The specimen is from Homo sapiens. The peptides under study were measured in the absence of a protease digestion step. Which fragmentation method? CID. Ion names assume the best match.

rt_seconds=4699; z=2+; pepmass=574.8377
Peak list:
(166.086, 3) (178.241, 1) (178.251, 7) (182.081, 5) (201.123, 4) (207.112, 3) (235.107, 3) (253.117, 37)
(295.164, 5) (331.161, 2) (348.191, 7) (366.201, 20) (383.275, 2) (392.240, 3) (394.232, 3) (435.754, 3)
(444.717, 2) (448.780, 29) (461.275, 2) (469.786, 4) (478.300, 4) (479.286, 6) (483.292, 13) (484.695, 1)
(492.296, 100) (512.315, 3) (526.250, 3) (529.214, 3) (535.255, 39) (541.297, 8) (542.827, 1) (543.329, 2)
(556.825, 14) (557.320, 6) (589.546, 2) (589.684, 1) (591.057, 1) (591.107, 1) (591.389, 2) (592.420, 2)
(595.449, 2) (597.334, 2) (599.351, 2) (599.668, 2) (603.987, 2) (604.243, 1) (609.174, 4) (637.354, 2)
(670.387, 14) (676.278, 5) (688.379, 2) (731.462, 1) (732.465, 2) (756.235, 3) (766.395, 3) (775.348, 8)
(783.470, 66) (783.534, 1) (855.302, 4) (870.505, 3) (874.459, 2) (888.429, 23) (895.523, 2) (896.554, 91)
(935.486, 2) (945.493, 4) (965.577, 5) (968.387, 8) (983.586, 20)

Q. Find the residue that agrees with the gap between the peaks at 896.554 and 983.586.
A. Subtraction gives 87.032, which matches the residue mass of serine (S) (87.032).

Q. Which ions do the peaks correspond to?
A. y1 +F = 166.086; y2 +S = 253.117; y3 +L = 366.201; y4 +I = 479.286; y6 +SA = 637.354; y7 +E = 766.395; b3 +RII = 383.275; b4 +E = 512.315; b5 +S = 599.351; b6 +A = 670.387; b7 +I = 783.470; b7^2+ = 392.240; b8 +L = 896.554; b8^2+ = 448.780; b9 +S = 983.586; b9^2+ = 492.296; y2-H2O = 235.107; y3-H2O = 348.191; y4-H2O = 461.275; b9-H2O = 965.577; b9-H2O^2+ = 483.292; internal-LS = 201.123

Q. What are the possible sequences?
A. RIIESAILSF - 99%

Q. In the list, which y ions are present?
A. y1, y2, y3, y4, y6 and y7.